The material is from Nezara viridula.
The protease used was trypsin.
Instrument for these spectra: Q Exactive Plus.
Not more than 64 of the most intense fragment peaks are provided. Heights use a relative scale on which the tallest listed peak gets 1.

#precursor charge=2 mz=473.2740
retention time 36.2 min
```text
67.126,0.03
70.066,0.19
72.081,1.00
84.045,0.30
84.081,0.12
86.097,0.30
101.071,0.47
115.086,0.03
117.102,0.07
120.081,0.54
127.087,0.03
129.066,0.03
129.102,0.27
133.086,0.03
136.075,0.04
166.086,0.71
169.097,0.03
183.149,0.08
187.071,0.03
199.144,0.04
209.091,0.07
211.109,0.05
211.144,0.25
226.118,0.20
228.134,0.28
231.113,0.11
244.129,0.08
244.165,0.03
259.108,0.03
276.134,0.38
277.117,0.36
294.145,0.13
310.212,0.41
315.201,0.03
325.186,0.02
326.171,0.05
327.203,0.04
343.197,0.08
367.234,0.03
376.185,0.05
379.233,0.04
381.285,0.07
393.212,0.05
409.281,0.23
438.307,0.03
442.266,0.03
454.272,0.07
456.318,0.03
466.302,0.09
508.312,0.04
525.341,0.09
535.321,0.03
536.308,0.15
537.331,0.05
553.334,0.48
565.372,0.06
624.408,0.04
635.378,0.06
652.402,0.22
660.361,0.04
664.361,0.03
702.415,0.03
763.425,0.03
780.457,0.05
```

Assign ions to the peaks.
166.086 = y1 | 294.145 = y2 | 393.212 = y3 | 702.415 = y6 | 244.129 = b2 | 553.334 = b5 | 652.402 = b6 | 780.457 = b7 | 276.134 = y2-H2O | 277.117 = y2-NH3 | 376.185 = y3-NH3 | 226.118 = b2-H2O | 535.321 = b5-H2O | 536.308 = b5-NH3 | 635.378 = b6-NH3 | 525.341 = a5 | 624.408 = a6 | 183.149 = internal PL-CO | 199.144 = internal VV | 211.144 = internal PL | 228.134 = internal VQ | 310.212 = internal PLV | 327.203 = internal VVQ | 409.281 = internal PLVV | 438.307 = internal KPLV | 70.066 = immonium P | 72.081 = immonium V | 84.045 = immonium Q-NH3 | 84.081 = immonium K-NH3 | 86.097 = immonium L/I | 101.071 = immonium Q | 120.081 = immonium F

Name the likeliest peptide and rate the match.
- DKPLVVQF (confidence 0.98)

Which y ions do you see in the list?
y1, y2, y3 and y6.

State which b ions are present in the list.
b2, b5, b6 and b7.

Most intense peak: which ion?
The peak at m/z 72.081 is the ion immonium V, which here means the immonium ion of valine.

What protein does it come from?
Calreticulin (NEZAVI_LOCUS5343, A0A9P0E6S3), residues 85 to 92.